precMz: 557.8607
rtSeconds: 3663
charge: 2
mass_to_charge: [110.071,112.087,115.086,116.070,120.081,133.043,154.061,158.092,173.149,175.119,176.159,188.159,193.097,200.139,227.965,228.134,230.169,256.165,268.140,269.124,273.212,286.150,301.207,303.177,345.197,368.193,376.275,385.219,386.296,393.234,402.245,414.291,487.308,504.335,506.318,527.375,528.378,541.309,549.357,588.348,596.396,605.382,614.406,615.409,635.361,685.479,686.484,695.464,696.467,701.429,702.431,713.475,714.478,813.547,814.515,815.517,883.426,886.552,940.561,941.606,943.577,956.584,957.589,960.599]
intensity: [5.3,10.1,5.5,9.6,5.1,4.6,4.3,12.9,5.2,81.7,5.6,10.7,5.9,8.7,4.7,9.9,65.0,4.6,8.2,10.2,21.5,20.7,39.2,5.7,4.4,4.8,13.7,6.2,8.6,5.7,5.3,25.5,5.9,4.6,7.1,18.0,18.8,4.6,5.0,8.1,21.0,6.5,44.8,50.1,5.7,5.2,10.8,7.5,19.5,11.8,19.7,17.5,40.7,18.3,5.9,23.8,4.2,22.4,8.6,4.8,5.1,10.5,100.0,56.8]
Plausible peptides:
1) [TMT6plex]-AILSVVQR, almost certain, 99%
Modifications: a TMT 6/10/11-plex tag on the N-terminus | Theoretical neutral mass: 1113.7073 Da | Precursor mass error: -0.4 ppm | Bond coverage: 7 of 7 | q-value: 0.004 | From protein: Titin (sls, Q9I7U4) | Order not shown by the fragments: none
Identified fragments:
* 112.09 = imm R-NH3
* 158.09 = y1-NH3
* 175.12 = y1
* 230.17 = whole tag
* 273.21 = a1
* 286.15 = y2-NH3
* 301.21 = b1
* 303.18 = y2
* 385.22 = y3-NH3
* 386.30 = a2
* 402.25 = y3
* 414.29 = b2
* 527.38 = b3
* 588.35 = y5
* 596.40 = b4-H2O
* 614.41 = b4
* 685.48 = a5
* 695.46 = b5-H2O
* 701.43 = y6
* 713.48 = b5
* 814.52 = y7

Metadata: Species of origin: Drosophila melanogaster. Conditions of this sample: material: embryos; time: 18-24 h after egg laying; extract: anti-HA immunoprecipitation; mixed conditions: BRWD3-HA IP and Oregon-R control IP, 3 replicates each. The digest was prepared with trypsin. Mass spectrometer Orbitrap Fusion, fragmentation HCD.